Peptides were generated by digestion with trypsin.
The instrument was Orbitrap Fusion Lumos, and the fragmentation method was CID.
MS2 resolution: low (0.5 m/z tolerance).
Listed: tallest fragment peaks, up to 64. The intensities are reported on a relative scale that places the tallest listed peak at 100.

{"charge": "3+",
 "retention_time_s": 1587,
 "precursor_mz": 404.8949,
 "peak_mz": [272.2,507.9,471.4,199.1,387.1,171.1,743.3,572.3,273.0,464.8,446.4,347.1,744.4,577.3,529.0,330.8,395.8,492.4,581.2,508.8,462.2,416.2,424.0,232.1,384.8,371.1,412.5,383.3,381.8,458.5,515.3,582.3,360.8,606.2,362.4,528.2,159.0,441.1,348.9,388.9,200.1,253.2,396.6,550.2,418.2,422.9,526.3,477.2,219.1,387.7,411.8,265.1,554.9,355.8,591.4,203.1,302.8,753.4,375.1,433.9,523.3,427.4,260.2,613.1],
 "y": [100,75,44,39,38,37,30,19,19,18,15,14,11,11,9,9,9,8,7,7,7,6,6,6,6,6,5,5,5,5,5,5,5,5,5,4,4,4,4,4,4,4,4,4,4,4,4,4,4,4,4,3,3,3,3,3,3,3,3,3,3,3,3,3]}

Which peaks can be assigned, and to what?
171.1 = a2; 199.1 = b2; 272.2 = y2; 387.1 = y3; 471.4 = b9(2+); 507.9 = y9(2+)

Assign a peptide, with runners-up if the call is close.
VVVDLSGRDPR (95%)

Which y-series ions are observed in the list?
y2, y3 and y9.

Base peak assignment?
m/z 272.2 is y2: the last 2 residues (PR), charge 1+.

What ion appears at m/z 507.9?
mz=507.9; ion=y9(2+); description=the last 9 residues (VDLSGRDPR), charge 2+